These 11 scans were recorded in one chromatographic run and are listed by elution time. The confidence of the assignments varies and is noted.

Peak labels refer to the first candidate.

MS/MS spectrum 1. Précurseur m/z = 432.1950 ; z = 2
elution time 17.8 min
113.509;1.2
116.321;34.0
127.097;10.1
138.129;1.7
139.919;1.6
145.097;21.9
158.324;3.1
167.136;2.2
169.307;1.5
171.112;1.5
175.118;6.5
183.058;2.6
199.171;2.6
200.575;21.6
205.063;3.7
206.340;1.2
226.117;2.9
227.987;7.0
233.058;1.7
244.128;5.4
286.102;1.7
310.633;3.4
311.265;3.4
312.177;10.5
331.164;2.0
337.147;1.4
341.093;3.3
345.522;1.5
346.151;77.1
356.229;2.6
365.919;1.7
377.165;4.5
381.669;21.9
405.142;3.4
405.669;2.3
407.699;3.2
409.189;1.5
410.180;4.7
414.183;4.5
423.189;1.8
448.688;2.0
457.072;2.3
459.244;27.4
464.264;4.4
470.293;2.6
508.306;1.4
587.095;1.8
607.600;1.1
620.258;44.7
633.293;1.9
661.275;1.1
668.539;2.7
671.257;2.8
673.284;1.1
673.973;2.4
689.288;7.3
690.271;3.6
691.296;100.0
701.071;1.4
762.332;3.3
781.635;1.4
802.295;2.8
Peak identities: 145.097 = a2; 175.118 = y1; 205.063 = int(AC[+58.0055]-CO); 226.117 = b3-H2O; 233.058 = int(AC[+58.0055]); 244.128 = b3; 310.633 = y4²⁺; 312.177 = y2; 346.151 = y5²⁺; 381.669 = y6²⁺; 405.142 = b4; 423.189 = prec-H2O²⁺; 459.244 = y3; 620.258 = y4; 671.257 = b6-H2O; 691.296 = y5; 762.332 = y6
Top hit: TAAC[+58.0055]FHR, highly likely

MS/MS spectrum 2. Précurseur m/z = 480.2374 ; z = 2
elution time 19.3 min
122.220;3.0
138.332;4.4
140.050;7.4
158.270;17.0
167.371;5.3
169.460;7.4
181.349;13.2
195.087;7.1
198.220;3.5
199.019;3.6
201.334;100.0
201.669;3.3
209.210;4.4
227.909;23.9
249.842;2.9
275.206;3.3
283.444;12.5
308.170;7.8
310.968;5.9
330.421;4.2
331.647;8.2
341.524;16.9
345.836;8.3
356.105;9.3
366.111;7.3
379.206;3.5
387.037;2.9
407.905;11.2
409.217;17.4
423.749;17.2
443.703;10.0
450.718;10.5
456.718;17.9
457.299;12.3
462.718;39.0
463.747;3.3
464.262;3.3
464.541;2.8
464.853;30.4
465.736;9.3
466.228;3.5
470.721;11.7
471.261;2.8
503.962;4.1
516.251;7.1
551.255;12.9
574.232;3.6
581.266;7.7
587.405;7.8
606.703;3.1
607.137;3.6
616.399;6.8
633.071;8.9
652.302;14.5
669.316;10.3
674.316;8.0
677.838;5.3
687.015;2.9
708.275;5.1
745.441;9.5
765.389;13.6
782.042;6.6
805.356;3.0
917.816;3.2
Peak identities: 195.087 = b2; 308.170 = b3; 379.206 = b4; 409.217 = y3; 551.255 = b6; 581.266 = y5; 652.302 = y6; 765.389 = y7
Top hit: GHLAGDYRA, about even

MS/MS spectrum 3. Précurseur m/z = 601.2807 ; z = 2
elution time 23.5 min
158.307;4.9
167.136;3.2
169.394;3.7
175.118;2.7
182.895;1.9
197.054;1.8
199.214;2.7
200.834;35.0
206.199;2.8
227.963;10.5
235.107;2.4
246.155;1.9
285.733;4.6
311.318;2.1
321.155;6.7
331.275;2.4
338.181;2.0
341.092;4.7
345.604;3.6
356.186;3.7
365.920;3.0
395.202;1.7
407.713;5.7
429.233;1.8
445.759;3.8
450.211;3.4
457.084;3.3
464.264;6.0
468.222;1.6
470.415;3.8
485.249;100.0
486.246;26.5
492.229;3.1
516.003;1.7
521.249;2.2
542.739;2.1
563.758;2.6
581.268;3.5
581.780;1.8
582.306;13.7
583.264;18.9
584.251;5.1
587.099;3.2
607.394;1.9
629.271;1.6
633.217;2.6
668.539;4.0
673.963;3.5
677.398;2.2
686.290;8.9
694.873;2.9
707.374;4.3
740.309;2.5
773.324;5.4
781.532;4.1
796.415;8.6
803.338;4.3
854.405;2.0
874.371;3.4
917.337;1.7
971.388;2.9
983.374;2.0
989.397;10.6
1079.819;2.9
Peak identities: 175.118 = y1; 395.202 = y3; 429.233 = b4; 542.739 = y10-H2O²⁺; 629.271 = y5; 686.290 = y6; 773.324 = y7; 874.371 = y8; 971.388 = y9-H2O; 989.397 = y9
Top hit: VLDTSGSM(ox)YGR, highly likely
Bond coverage: 7 of 10

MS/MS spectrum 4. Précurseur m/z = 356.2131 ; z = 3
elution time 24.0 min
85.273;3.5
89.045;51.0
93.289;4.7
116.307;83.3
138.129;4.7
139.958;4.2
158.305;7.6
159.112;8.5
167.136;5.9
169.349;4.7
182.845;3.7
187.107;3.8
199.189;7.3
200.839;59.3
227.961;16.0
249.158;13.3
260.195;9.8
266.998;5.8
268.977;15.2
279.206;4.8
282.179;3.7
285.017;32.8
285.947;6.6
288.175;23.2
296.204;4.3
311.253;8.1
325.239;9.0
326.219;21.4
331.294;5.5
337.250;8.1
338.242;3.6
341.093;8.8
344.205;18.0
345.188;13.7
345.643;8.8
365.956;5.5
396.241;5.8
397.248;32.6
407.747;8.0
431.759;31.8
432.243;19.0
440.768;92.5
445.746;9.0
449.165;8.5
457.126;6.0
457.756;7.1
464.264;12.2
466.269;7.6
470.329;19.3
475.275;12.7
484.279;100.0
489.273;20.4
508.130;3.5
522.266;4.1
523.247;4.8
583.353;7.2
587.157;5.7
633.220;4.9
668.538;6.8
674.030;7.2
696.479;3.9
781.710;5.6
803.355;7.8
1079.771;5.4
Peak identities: none made
Top hit: unknown

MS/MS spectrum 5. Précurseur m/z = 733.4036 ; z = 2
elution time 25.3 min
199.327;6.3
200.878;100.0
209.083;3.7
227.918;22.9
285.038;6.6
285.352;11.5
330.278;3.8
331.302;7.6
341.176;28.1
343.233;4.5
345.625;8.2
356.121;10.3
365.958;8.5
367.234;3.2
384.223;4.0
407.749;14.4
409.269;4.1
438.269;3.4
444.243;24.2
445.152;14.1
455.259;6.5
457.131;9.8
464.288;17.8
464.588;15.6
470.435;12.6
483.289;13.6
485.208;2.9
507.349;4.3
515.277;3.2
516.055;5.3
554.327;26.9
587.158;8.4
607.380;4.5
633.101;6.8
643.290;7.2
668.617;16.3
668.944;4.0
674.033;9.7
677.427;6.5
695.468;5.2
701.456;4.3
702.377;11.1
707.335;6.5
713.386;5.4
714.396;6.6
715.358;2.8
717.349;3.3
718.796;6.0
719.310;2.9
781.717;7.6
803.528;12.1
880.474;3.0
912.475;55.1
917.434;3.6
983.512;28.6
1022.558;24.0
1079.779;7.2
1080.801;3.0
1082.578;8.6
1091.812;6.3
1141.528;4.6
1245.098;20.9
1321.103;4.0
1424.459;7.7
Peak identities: 384.223 = b5; 444.243 = y4; 483.289 = b6; 515.277 = y5; 554.327 = b7; 912.475 = y10; 983.512 = y11; 1022.558 = b13; 1082.578 = y12
Top hit: AVAAAVAPSAAAAPAEK, highly likely
Bond coverage: 5 of 16

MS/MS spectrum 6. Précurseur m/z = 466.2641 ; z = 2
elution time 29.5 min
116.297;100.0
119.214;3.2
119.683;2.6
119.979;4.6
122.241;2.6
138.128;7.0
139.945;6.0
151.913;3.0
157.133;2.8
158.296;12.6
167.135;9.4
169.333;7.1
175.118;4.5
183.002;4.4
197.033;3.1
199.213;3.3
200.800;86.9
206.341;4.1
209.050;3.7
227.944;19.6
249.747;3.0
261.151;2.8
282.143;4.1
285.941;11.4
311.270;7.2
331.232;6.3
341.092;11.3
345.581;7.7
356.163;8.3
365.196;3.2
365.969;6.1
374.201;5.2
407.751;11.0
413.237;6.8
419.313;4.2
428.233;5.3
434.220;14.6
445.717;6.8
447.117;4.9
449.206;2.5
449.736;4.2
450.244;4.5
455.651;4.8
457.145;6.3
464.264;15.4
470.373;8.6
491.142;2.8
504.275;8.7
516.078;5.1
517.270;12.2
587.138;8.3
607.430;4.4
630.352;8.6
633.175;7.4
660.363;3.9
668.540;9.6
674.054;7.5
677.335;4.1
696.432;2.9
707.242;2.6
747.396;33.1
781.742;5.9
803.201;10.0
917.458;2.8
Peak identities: 157.133 = a2; 175.118 = y1; 365.196 = y7-H2O²⁺; 374.201 = y7²⁺; 504.275 = y4; 660.363 = y6; 747.396 = y7
Top hit: AISGVQ(deam)TVR, about even

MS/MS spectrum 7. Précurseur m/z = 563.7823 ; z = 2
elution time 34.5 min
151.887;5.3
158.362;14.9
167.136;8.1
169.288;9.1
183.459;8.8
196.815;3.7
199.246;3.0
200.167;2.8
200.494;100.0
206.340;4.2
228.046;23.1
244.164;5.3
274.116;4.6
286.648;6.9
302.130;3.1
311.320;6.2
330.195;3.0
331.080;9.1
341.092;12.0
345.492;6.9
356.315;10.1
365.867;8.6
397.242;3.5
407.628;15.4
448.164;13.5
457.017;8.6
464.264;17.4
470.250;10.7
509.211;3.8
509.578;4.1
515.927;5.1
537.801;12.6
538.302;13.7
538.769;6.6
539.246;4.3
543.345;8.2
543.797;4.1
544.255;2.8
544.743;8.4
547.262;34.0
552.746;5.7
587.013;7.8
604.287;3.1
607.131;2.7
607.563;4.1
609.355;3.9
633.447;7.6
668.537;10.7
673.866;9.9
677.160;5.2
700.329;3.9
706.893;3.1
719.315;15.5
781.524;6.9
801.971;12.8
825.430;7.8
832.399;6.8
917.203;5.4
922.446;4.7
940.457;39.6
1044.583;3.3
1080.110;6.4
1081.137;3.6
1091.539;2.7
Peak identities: 302.130 = b3; 609.355 = y5; 825.430 = y7; 922.446 = y8-H2O; 940.457 = y8
Top hit: SVDSEYVLSK, less likely

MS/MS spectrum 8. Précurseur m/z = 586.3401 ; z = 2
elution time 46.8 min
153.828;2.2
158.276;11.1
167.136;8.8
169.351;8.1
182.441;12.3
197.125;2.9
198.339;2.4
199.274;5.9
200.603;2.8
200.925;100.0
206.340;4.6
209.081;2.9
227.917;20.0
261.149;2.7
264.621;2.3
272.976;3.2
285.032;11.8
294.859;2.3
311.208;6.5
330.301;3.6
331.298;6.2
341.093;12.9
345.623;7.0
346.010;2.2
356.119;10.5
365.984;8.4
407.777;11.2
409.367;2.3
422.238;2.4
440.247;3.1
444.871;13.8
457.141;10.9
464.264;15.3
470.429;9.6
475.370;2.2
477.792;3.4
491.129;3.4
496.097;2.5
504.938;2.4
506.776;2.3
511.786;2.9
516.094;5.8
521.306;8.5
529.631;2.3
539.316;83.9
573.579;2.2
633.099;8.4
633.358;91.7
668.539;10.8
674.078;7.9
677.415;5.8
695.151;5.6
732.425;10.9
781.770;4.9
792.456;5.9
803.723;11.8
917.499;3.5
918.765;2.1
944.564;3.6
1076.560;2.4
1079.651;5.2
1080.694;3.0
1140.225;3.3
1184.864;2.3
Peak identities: 422.238 = b5-H2O; 440.247 = b5; 521.306 = b6-H2O; 539.316 = b6; 633.358 = y6; 732.425 = y7; 792.456 = b9
Top hit: TVPAAVPGVTFL, about even

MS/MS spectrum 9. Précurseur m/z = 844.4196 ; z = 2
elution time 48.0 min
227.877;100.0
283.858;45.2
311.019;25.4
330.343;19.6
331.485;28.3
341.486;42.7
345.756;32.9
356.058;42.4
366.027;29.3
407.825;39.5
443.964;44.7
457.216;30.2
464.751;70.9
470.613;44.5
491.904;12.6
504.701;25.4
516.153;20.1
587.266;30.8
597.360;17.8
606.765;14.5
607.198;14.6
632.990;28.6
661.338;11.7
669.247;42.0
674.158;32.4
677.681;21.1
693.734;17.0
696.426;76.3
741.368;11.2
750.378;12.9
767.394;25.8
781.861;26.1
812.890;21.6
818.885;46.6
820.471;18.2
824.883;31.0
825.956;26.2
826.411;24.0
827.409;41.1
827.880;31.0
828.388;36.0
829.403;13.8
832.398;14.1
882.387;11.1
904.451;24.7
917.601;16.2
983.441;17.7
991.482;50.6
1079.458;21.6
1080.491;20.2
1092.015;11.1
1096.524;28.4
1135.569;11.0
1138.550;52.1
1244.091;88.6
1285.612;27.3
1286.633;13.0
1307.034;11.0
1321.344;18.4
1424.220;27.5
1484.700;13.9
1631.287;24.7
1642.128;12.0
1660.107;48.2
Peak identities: 741.368 = y13-H2O²⁺; 750.378 = y13²⁺; 767.394 = y7; 904.451 = y8; 991.482 = y9; 1138.550 = y10; 1285.612 = y11; 1484.700 = b13
Top hit: TSTLFFSHSSLFEGK, highly likely
Bond coverage: 7 of 14

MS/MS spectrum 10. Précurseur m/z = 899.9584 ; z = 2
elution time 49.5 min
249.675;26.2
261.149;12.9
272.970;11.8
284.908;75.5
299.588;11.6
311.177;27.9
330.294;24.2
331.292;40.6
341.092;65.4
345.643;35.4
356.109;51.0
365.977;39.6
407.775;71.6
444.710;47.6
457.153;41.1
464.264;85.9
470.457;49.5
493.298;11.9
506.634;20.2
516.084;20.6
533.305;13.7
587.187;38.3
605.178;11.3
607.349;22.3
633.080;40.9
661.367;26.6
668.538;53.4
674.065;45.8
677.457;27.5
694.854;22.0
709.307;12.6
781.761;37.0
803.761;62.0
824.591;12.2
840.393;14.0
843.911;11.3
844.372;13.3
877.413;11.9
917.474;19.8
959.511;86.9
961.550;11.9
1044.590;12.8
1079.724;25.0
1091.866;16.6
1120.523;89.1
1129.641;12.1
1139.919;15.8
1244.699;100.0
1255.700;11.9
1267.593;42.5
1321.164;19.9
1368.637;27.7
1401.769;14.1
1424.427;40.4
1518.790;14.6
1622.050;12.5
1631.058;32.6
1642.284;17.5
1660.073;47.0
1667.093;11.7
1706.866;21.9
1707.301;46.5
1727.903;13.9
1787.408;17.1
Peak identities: 533.305 = y5; 661.367 = b6-H2O; 840.393 = b7; 959.511 = y9; 1120.523 = y10; 1267.593 = y11; 1368.637 = y12
Top hit: LGFLTFC[+58.0055]PTN[+0.9840]LGTTVR, more likely than not

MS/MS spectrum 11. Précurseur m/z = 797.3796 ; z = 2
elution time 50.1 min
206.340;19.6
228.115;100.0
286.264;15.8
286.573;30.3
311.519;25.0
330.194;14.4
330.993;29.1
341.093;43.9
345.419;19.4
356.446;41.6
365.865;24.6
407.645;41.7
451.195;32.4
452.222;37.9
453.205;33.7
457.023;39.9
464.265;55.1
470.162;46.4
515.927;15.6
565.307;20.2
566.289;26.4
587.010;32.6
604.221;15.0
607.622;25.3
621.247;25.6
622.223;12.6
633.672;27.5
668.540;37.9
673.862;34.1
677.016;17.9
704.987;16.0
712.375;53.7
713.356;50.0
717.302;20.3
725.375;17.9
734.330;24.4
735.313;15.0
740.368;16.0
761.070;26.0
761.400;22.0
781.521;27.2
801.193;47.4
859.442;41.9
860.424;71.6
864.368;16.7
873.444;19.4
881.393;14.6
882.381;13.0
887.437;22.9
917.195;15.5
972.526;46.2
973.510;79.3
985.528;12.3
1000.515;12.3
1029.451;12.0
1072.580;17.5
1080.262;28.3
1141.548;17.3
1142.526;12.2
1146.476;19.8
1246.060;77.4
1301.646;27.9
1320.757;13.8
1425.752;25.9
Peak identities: 453.205 = y3; 566.289 = y4; 604.221 = b5-NH3; 621.247 = b5; 713.356 = y5; 717.302 = b6-NH3; 734.330 = b6; 860.424 = y6; 864.368 = b7-NH3; 881.393 = b7; 973.510 = y7; 1072.580 = y8; 1141.548 = b9; 1301.646 = y10
Top hit: YENDVLFFIYN(deam)R, about even; else YEN(deam)DVLFFIYNR, less likely
Localization is not certain.

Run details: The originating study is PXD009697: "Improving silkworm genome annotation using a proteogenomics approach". Sample species: Bombyx mori. Proteogenomic reannotation of the silkworm genome using about 9.8 million mass spectra pooled from earlier proteomics analyses of many silkworm tissues (silk glands, gonads, head, brain, endocrine glands, hemolymph, fat body, embryo) of domestic silkworm and posterior silk gland of wild silkworm. Spectra were searched to find new genes, splice variants and corrected gene models. Proteins extracted, separated by SDS-PAGE, in-gel digested; peptides analysed by shotgun nanoflow LC-MS/MS on an Ettan MDLC system coupled to an LTQ-Orbitrap. Peptides were produced with trypsin as the protease. Data were collected on LTQ Orbitrap.